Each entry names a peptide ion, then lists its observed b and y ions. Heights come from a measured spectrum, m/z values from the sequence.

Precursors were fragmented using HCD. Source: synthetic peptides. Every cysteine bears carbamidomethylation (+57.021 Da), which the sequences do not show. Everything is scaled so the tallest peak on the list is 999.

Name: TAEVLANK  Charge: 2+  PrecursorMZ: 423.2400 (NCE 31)
-----
  147.113:963 [y1]
  173.092:999 [b2]
  261.156:127 [y2]
  302.135:66 [b3]
  332.193:53 [y3]
  372.716:28 [y7²⁺]
  445.277:101 [y4]
  544.345:51 [y5]
  673.388:131 [y6]
  744.425:45 [y7]
-----

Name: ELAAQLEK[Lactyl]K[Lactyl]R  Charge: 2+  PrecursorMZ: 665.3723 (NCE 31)
-----
  175.119:545 [y1]
  243.134:672 [b2]
  314.171:298 [b3]
  375.235:234 [y2]
  385.208:95 [b4]
  409.243:56 [y5²⁺]
  473.272:77 [y6²⁺]
  513.267:117 [b5]
  575.351:314 [y3]
  626.351:87 [b6]
  704.394:999 [y4]
  755.393:9 [b7]
  817.478:871 [y5]
  945.536:637 [y6]
  955.509:45 [b8]
  1016.573:629 [y7]
  1087.611:510 [y8]
-----

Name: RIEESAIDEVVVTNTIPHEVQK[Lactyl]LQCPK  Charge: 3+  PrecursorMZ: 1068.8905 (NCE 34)
-----
  147.113:316 [y1]
  244.166:670 [y2]
  457.733:110 [b8²⁺]
  522.254:296 [b9²⁺]
  571.788:532 [b10²⁺]
  621.322:389 [b11²⁺]
  686.347:154 [b6]
  721.380:141 [b13²⁺]
  799.431:272 [b7]
  914.458:480 [b8]
  932.983:147 [y15²⁺]
  1043.500:825 [b9]
  1142.569:999 [b10]
  1241.637:829 [b11]
  1338.683:110 [y10]
  1340.706:416 [b12]
  1441.753:166 [b13]
  1656.844:180 [b15]
  1769.928:325 [b16]
-----

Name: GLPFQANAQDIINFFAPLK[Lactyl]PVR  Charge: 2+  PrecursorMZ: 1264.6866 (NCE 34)
-----
  171.113:62 [b2]
  175.119:453 [y1]
  268.166:129 [b3]
  371.240:765 [y3]
  571.356:171 [y4]
  781.493:999 [y6]
  852.530:454 [y7]
  999.599:306 [y8]
  1146.667:232 [y9]
  1260.710:490 [y10]
  1373.794:415 [y11]
  1486.878:189 [y12]
  1601.905:200 [y13]
  1729.964:122 [y14]
  1801.001:119 [y15]
  1915.044:87 [y16]
  1986.081:77 [y17]
-----

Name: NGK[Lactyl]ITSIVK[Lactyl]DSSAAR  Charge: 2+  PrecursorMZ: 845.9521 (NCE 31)
-----
  172.072:33 [b2]
  175.119:147 [y1]
  246.156:36 [y2]
  317.193:46 [y3]
  372.188:999 [b3]
  404.225:37 [y4]
  453.238:8 [y8²⁺]
  485.272:59 [b4]
  491.257:177 [y5]
  509.780:11 [y9²⁺]
  553.296:20 [y10²⁺]
  603.820:12 [y11²⁺]
  606.284:114 [y6]
  644.343:5 [b11²⁺]
  673.352:17 [b6]
  687.859:4 [b12²⁺]
  760.420:8 [y13²⁺]
  788.931:14 [y14²⁺]
  806.400:179 [y7]
  885.504:25 [b8]
  905.469:319 [y8]
  1018.553:135 [y9]
  1105.585:277 [y10]
  1206.632:593 [y11]
  1319.717:331 [y12]
  1374.711:5 [b12]
-----

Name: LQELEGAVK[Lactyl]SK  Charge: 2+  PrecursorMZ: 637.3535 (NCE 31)
-----
  147.113:133 [y1]
  234.145:201 [y2]
  242.150:999 [b2]
  371.193:538 [b3]
  395.719:3 [y7²⁺]
  434.261:403 [y3]
  484.277:87 [b4]
  533.329:180 [y4]
  604.366:85 [y5]
  613.319:9 [b5]
  661.388:535 [y6]
  741.378:41 [b7]
  790.430:473 [y7]
  840.446:8 [b8]
  903.515:357 [y8]
  1032.557:652 [y9]
  1040.562:7 [b9]
  1160.616:26 [y10]
-----

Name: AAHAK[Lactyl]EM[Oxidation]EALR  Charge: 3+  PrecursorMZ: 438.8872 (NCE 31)
-----
  143.081:22 [b2]
  175.119:999 [y1]
  276.150:179 [b5²⁺]
  280.140:538 [b3]
  288.203:340 [y2]
  340.672:270 [b6²⁺]
  359.240:767 [y3]
  382.684:23 [y6²⁺]
  414.189:216 [b7²⁺]
  482.742:60 [y7²⁺]
  488.283:412 [y4]
  551.294:390 [b5]
  622.309:40 [y10²⁺]
  635.318:81 [y5]
  680.336:411 [b6]
  764.361:236 [y6]
  827.372:160 [b7]
  956.414:20 [b8]
-----

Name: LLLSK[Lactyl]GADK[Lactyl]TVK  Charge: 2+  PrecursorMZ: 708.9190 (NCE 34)
-----
  147.113:160 [y1]
  227.175:783 [b2]
  246.181:51 [y2]
  340.259:78 [b3]
  347.229:113 [y3]
  427.292:61 [b4]
  495.777:124 [y8²⁺]
  539.293:97 [y9²⁺]
  547.345:208 [y4]
  595.835:51 [y10²⁺]
  627.408:11 [b5]
  662.372:95 [y5]
  733.409:126 [y6]
  790.430:999 [y7]
  990.547:361 [y8]
  1077.579:830 [y9]
  1190.663:465 [y10]
-----

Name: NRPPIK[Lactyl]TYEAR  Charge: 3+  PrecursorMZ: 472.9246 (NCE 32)
-----
  175.119:999 [y1]
  184.606:32 [b3²⁺]
  233.132:298 [b4²⁺]
  246.156:442 [y2]
  269.635:17 [y4²⁺]
  271.151:491 [b2]
  320.158:49 [y5²⁺]
  368.204:412 [b3]
  375.199:260 [y3]
  389.732:144 [b6²⁺]
  420.217:83 [y6²⁺]
  440.256:209 [b7²⁺]
  525.285:22 [y8²⁺]
  538.262:326 [y4]
  573.811:136 [y9²⁺]
  578.341:451 [b5]
  639.310:763 [y5]
  651.862:34 [y10²⁺]
  778.457:85 [b6]
  839.426:290 [y6]
  879.505:48 [b7]
  1049.563:44 [y8]
-----

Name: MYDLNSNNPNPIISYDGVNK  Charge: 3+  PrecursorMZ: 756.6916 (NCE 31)
-----
  147.113:999 [y1]
  261.156:380 [y2]
  295.111:291 [b2]
  360.224:29 [y3]
  410.138:375 [b3]
  417.246:215 [y4]
  523.222:178 [b4]
  532.273:307 [y5]
  553.298:370 [y10²⁺]
  637.265:116 [b5]
  658.846:83 [y12²⁺]
  695.336:171 [y6]
  724.297:185 [b6]
  782.368:401 [y7]
  816.405:133 [y15²⁺]
  838.340:18 [b7]
  895.452:793 [y8]
  952.383:200 [b8]
  1105.589:660 [y10]
  1163.479:77 [b10]
  1316.684:90 [y12]
-----

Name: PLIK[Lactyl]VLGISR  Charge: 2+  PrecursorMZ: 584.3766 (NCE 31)
-----
  175.119:999 [y1]
  211.144:671 [b2]
  262.151:116 [y2]
  273.174:52 [y5²⁺]
  324.228:142 [b3]
  375.235:35 [y3]
  422.766:53 [y7²⁺]
  432.257:197 [y4]
  479.308:99 [y8²⁺]
  524.344:143 [b4]
  545.341:307 [y5]
  623.413:43 [b5]
  644.409:377 [y6]
  736.497:13 [b6]
  793.518:12 [b7]
  844.525:455 [y7]
  957.609:360 [y8]
  1070.693:100 [y9]
-----